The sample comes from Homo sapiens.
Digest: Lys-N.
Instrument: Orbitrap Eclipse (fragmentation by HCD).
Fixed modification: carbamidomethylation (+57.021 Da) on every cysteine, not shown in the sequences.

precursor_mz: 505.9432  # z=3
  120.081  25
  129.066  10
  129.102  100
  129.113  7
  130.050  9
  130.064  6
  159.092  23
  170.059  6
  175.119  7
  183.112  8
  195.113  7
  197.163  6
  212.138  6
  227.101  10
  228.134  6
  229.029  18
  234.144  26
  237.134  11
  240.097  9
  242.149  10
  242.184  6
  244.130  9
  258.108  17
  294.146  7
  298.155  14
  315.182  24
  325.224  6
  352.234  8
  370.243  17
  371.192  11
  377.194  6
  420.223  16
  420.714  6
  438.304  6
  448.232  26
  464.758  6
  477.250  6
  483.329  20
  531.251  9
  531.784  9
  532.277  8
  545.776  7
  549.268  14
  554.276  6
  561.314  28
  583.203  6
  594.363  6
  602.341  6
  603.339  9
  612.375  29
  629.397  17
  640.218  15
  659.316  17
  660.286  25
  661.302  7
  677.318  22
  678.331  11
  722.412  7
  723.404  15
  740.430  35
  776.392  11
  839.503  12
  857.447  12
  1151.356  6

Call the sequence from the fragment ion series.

For the precursor at m/z 505.9432 in charge state 3+, the neutral mass is 1514.808 Da.

Reading from the C-terminal end, the y series starts at water plus a proton (19.018):
y2 234.144: +215.126 = a gap that fits K + S (order open)
y3 420.223: +186.079 = W
y4 549.268: +129.045 = E
y5 677.318: +128.050 = Q
y6 776.392: +99.074 = V
From the last y ion to the intact peptide (MH+): 739.42 = a gap, left open

b series (read from the N-terminus; start 1.007, a proton):
b2 242.184: +241.177 = a gap that fits K + L/I (order open)
b3 370.243: +128.059 = Q
b4 483.329: +113.086 = L/I
b5 612.375: +129.046 = E
b6 740.430: +128.055 = Q
b7 839.503: +99.073 = V

These steps get as far as [241.177 Da]QLEQVQEW[215.126 Da], leaving the gaps open. Each L may be isoleucine.

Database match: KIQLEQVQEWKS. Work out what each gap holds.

Gap 241.177 -> KI (241.179)
Gap 215.126 -> KS (215.127)
The peptide's calculated mass is 1514.809 Da.

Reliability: 99%
Assignments:
- 234.144: y2
- 420.223: y3
- 549.268: y4
- 677.318: y5
- 776.392: y6
- 242.184: b2
- 370.243: b3
- 483.329: b4
- 612.375: b5
- 740.430: b6
- 839.503: b7
- 531.251: y4-H2O
- 659.316: y5-H2O
- 660.286: y5-NH3
- 352.234: b3-H2O
- 594.363: b5-H2O
- 722.412: b6-H2O
- 723.404: b6-NH3
- 371.192: int(QLE)
- 159.092: imm W